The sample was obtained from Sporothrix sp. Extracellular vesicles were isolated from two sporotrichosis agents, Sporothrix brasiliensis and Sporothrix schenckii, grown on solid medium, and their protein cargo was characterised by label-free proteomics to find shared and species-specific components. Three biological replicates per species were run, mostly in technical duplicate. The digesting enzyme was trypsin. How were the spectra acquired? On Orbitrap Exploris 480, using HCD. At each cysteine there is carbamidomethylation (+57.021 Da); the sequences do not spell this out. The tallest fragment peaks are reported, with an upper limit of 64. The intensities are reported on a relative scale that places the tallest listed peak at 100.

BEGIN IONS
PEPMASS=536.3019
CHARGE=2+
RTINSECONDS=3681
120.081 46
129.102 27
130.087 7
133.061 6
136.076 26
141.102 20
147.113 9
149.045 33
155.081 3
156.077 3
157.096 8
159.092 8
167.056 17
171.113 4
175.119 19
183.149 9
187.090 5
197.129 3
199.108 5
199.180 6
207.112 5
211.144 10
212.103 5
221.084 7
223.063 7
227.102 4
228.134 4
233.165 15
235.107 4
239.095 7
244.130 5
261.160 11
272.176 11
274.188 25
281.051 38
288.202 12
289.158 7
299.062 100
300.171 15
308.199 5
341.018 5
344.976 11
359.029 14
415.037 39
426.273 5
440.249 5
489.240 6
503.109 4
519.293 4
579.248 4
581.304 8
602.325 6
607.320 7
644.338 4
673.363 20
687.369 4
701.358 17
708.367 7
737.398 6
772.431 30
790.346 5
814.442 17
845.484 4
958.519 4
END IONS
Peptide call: IWVALAENR (high, 99%)
Mods: none | Bond coverage: 7 of 8 | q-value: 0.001 | Neutral mass: 1070.589 Da
Peaks accounted for: 175.119 -> y1, 289.158 -> y2, 489.240 -> y4, 602.325 -> y5, 673.363 -> y6, 772.431 -> y7, 958.519 -> y8, 300.171 -> b2, 272.176 -> a2, 159.092 -> imm. W